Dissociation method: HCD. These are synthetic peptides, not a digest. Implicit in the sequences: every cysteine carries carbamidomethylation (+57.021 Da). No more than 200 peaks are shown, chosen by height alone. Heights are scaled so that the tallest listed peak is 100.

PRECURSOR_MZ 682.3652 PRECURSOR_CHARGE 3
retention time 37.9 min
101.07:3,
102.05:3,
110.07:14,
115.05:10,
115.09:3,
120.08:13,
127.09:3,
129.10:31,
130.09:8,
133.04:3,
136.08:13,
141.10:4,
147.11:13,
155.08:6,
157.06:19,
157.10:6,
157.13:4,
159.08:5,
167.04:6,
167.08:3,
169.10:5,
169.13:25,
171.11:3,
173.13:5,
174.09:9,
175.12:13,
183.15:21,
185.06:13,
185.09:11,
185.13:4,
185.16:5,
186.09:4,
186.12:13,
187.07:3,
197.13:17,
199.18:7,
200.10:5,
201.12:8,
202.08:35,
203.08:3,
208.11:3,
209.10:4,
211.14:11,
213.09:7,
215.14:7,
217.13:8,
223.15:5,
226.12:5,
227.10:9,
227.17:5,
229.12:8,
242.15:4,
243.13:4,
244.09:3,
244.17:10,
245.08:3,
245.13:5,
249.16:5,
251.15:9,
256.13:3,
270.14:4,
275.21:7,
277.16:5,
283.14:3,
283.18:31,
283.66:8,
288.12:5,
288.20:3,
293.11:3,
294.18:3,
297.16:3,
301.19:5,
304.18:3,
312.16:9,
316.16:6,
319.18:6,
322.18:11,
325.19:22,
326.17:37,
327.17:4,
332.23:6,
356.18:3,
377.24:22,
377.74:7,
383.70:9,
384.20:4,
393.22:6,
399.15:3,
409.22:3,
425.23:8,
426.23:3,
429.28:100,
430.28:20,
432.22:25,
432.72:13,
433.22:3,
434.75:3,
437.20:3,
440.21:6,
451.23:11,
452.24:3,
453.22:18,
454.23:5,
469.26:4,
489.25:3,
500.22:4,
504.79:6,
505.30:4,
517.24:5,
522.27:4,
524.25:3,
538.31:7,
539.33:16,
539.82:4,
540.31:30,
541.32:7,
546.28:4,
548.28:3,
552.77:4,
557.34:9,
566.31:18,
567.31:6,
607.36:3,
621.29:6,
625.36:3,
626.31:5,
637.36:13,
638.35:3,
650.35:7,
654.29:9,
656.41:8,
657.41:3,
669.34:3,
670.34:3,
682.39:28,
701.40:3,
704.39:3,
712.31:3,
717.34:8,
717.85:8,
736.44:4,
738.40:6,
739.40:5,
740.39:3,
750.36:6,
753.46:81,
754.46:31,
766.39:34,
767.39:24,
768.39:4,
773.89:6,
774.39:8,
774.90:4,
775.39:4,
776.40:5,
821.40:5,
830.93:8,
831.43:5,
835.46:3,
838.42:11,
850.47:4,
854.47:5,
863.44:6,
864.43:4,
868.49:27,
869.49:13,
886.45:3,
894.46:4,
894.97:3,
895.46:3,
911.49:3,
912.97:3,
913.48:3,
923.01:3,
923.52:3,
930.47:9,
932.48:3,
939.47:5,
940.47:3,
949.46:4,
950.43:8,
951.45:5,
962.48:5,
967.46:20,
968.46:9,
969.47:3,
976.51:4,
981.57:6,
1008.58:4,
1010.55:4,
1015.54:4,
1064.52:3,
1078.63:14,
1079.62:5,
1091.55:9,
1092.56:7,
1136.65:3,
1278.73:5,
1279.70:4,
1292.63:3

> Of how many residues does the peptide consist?
Length: 19 residues.

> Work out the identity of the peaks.
imm Q = 101.07 | imm E = 102.05 | imm H = 110.07 | imm F = 120.08 | y1-H2O = 129.10 | y1-NH3 = 130.09 | y1 = 147.11 | a2 = 174.09 | b2-NH3 = 185.06 | b2 = 202.08 | b2 13C = 203.08 | y2 = 275.21 | QPG internal = 283.14 | PGK internal = 283.18 | DPV internal = 312.16 | PFA internal = 316.16 | PVQ internal = 325.19 | PLD internal = 326.17 | PLD internal 13C = 327.17 | y3 = 332.23 | y7++ = 377.24 | y7++ 13C = 377.74 | AHLA internal = 393.22 | y4 = 429.28 | y4 13C = 430.28 | y8++ = 434.75 | DPVQ internal = 440.21 | HLAE internal = 451.23 | PFAH internal = 453.22 | PFAH internal 13C = 454.23 | FAHL internal = 469.26 | b5-NH3 = 500.22 | b5 = 517.24 | b10-NH3++ = 524.25 | y10++ = 539.82 | y5-NH3 = 540.31 | y5-NH3 13C = 541.32 | y5 = 557.34 | PFAHL internal = 566.31 | PFAHL internal 13C = 567.31 | PVQPGK internal = 607.36 | PLDPVQ internal = 650.35 | y6 = 656.41 | y7-NH3 = 736.44 | b7-NH3 = 750.36 | y7 = 753.46 | y7 13C = 754.46 | b8-NH3 = 821.40 | b8 = 838.42 | y8 = 868.49 | y8 13C = 869.49 | a9 = 939.47 | b9-H2O = 949.46 | b9-NH3 = 950.43 | b9 = 967.46 | y9 = 981.57 | b10 = 1064.52 | y10 = 1078.63 | y10 13C = 1079.62 | b12 = 1292.63

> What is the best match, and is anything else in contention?
1) SNPFAHLAEPLDPVQPGKK [very strong, 99%]

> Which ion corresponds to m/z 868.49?
The m/z 868.49 peak is y8, meaning the last 8 residues (DPVQPGKK), charge 1+.

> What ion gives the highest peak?
The signal at m/z 429.28 corresponds to y4, namely the last 4 residues (PGKK), charge 1+.